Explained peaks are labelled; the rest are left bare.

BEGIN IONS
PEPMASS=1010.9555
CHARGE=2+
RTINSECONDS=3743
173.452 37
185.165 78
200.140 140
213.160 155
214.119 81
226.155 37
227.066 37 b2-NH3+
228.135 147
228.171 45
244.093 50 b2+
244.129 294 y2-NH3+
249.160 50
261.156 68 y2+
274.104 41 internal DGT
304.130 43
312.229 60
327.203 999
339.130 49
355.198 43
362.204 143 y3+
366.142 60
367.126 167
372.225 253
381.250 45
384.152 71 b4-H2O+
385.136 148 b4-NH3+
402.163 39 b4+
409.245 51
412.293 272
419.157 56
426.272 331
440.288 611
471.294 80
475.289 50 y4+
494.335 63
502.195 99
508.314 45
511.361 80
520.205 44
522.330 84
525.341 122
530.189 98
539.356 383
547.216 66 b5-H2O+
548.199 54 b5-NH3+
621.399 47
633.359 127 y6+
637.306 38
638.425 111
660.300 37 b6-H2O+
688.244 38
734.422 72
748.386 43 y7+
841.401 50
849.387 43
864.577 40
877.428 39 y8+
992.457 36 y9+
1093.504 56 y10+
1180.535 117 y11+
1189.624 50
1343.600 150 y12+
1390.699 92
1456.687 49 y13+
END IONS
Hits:
* QDGTYIYSTDEDGTITNK	confident
Monoisotopic mass: 2019.8909 Da | Share of listed intensity explained: 24% | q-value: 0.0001 | Protein match: Autotransporter beta-domain protein (HMPREF0397_0697, D5RBW2) | Organism: Fusobacterium nucleatum | Neutral mass: 2019.896 Da | Residues whose order the peaks leave open: Q1-D2, G3-T4, G13-T14, N17-K18

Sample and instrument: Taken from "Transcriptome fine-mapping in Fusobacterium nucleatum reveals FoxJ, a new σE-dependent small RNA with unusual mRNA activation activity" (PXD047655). organism=Fusobacterium nucleatum subsp. nucleatum ATCC 23726. Recorded for this sample: strain: ATCC 23726; material: cells; genome: NZ_CP028109.1. Proteins were subjected to digestion with trypsin. The instrument was Orbitrap Fusion, and the fragmentation method was HCD.